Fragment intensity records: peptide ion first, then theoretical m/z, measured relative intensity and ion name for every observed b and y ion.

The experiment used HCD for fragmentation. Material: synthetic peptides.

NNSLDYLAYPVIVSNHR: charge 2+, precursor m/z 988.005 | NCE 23
921.526 / 100 = y8, 1155.627 / 50 = y10, 1084.590 / 49 = y9, 1268.711 / 23 = y11, 1054.484 / 19 = b9,
891.421 / 16 = b8, 1431.774 / 15 = y12, 1546.801 / 14 = y13, 544.236 / 13 = b5, 513.253 / 12 = y4,
612.321 / 11 = y5, 820.384 / 11 = b7, 873.962 / 9 = y15^2, 707.299 / 7 = b6, 725.405 / 7 = y6,
229.093 / 6 = b2, 316.125 / 4 = b3, 830.446 / 4 = y14^2, 175.119 / 3 = y1, 429.209 / 3 = b4,
716.391 / 3 = y12^2, 1250.605 / 3 = b11, 1363.689 / 3 = b12, 1659.885 / 3 = y14, 930.984 / 2 = y16^2,
824.474 / 1 = y7, 1462.758 / 1 = b13

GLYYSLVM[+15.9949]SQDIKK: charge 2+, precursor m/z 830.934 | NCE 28
334.176 / 100 = b3, 1164.629 / 90 = y10, 964.513 / 77 = y8, 745.882 / 62 = y12^2, 865.445 / 60 = y7,
664.350 / 57 = y11^2, 1327.693 / 44 = y11, 1077.597 / 40 = y9, 275.208 / 36 = y2, 718.409 / 36 = y6,
147.113 / 22 = y1, 582.818 / 22 = y10^2, 388.292 / 17 = y3, 584.271 / 17 = b5, 503.319 / 15 = y4,
697.356 / 15 = b6, 171.113 / 13 = b2, 802.424 / 12 = y13^2, 497.239 / 11 = b4, 796.424 / 11 = b7,
631.377 / 10 = y5, 1490.756 / 8 = y12, 943.459 / 6 = b8, 539.302 / 5 = y9^2, 1386.661 / 5 = b12,
1273.577 / 4 = b11, 482.760 / 3 = y8^2

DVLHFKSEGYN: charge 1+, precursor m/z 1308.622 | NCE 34
465.246 / 100 = b4, 612.314 / 45 = b5, 697.315 / 24 = y6, 740.409 / 12 = b6, 844.384 / 11 = y7,
215.103 / 8 = b2, 981.442 / 7 = y8, 956.484 / 5 = b8, 328.187 / 4 = b3, 569.220 / 3 = y5,
1176.568 / 3 = b10, 296.124 / 2 = y2, 353.146 / 2 = y3, 1013.505 / 2 = b9

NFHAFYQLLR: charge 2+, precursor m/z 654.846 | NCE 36
910.515 / 100 = y7, 839.477 / 66 = y6, 1047.573 / 28 = y8, 175.119 / 23 = y1, 399.178 / 23 = b3,
692.409 / 23 = y5, 524.290 / 22 = y8^2, 529.346 / 7 = y4, 470.215 / 6 = b4, 288.203 / 5 = y2,
401.287 / 5 = y3, 617.283 / 2 = b5, 780.346 / 2 = b6, 262.119 / 1 = b2, 908.405 / 1 = b7

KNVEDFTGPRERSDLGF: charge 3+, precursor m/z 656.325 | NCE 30
919.937 / 100 = y16^2, 862.916 / 54 = y15^2, 813.381 / 37 = y14^2, 691.347 / 32 = y12^2, 748.860 / 17 = y13^2,
166.086 / 5 = y1, 243.145 / 5 = b2, 586.283 / 5 = b5, 223.108 / 4 = y2, 342.214 / 3 = b3,
617.812 / 3 = y11^2, 816.392 / 3 = b14^2, 567.289 / 2 = y10^2, 694.352 / 1 = y6

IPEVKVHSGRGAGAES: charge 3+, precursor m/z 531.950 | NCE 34
740.879 / 100 = y15^2, 692.352 / 34 = y14^2, 627.831 / 31 = y13^2, 928.423 / 30 = y10, 106.050 / 28 = y1,
791.364 / 24 = y9, 1027.492 / 16 = y11, 578.297 / 15 = y12^2, 464.715 / 8 = y10^2, 704.332 / 8 = y8,
744.900 / 7 = b15^2, 211.144 / 6 = b2, 680.378 / 5 = b14^2, 1155.587 / 5 = y12, 514.249 / 4 = y11^2,
340.187 / 3 = b3, 235.092 / 2 = y2, 439.255 / 2 = b4, 644.860 / 1 = b13^2, 1254.655 / 1 = y13

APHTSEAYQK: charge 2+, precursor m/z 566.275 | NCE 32
482.230 / 100 = y8^2, 826.394 / 36 = y7, 530.757 / 27 = y9^2, 963.453 / 19 = y8, 725.346 / 18 = y6,
147.113 / 12 = y1, 306.156 / 11 = b3, 169.097 / 9 = b2, 857.379 / 7 = b8, 275.171 / 6 = y2,
694.315 / 6 = b7, 509.272 / 4 = y4, 623.278 / 4 = b6, 638.314 / 4 = y5, 985.437 / 4 = b9,
407.204 / 2 = b4

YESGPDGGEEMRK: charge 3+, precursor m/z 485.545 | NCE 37
806.383 / 100 = y7, 921.409 / 73 = y8, 509.735 / 71 = y9^2, 538.245 / 37 = y10^2, 434.254 / 34 = y3,
563.297 / 34 = y4, 749.361 / 33 = y6, 293.113 / 28 = b2, 403.695 / 22 = y7^2, 692.340 / 18 = y5,
581.761 / 16 = y11^2, 461.208 / 11 = y8^2, 1018.462 / 11 = y9, 303.214 / 10 = y2, 147.113 / 8 = y1,
375.184 / 6 = y6^2, 437.167 / 4 = b4, 1075.484 / 4 = y10, 380.145 / 2 = b3

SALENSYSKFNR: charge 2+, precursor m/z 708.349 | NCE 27
629.315 / 100 = y10^2, 1015.496 / 74 = y8, 1144.538 / 47 = y9, 572.773 / 46 = y9^2, 901.453 / 43 = y7,
651.357 / 40 = y5, 272.160 / 39 = b3, 814.421 / 32 = y6, 508.251 / 30 = y8^2, 436.230 / 26 = y3,
159.076 / 23 = b2, 401.203 / 19 = b4, 664.833 / 19 = y11^2, 1127.537 / 18 = b10, 175.119 / 11 = y1,
289.162 / 11 = y2, 1257.622 / 9 = y10, 602.278 / 8 = b6, 515.246 / 7 = b5, 564.325 / 7 = y4,
621.293 / 7 = b11^2, 1241.580 / 7 = b11, 451.230 / 4 = y7^2, 980.468 / 2 = b9

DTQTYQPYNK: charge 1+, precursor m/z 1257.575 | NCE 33
521.272 / 100 = y4, 446.188 / 23 = b4, 261.156 / 17 = y2, 424.219 / 7 = y3, 609.251 / 5 = b5,
812.394 / 5 = y6, 345.140 / 4 = b3, 649.330 / 4 = y5, 913.441 / 4 = y7, 737.310 / 3 = b6,
1142.548 / 3 = y9, 217.082 / 2 = b2, 834.363 / 2 = b7

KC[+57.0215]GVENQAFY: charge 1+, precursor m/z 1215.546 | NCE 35
574.265 / 100 = b5, 688.308 / 90 = b6, 289.133 / 83 = b2, 887.404 / 82 = b8, 816.367 / 67 = b7,
445.223 / 64 = b4, 1034.472 / 51 = b9, 528.245 / 38 = y4, 400.187 / 20 = y3, 346.154 / 16 = b3,
771.331 / 12 = y6, 329.150 / 8 = y2, 642.288 / 8 = y5, 1087.451 / 4 = y9